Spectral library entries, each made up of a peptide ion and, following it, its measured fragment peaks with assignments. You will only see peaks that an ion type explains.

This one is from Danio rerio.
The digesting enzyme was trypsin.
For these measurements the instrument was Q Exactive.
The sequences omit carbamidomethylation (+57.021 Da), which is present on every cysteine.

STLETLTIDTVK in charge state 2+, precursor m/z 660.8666
102.055/19 Imm-E
129.102/100 y1-18
130.086/41 y1-17
147.113/72 y1
161.092/41 a2
171.076/31 b2-18
189.087/54 b2
284.159/69 b3-18
326.169/24 internal TLE-18
344.182/18 internal TLE
347.228/30 y3
413.202/20 b4-18
575.338/24 y5
676.388/64 y6
789.477/41 y7
890.519/85 y8
1019.560/56 y9
1132.643/31 y10
Estimated probability: 99%

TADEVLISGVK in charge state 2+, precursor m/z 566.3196
84.045/14 Imm-E-18
84.081/19 Imm-K-17
86.097/100 Imm-L/I
102.055/17 Imm-E
129.102/29 y1-18
130.086/14 y1-17
145.097/33 a2
147.113/23 y1
155.081/8 b2-18
173.092/30 b2
288.118/7 b3
344.144/7 internal DEV
390.235/10 y4
616.401/9 y6
715.471/6 y7
959.540/12 y9
Estimated probability: 99%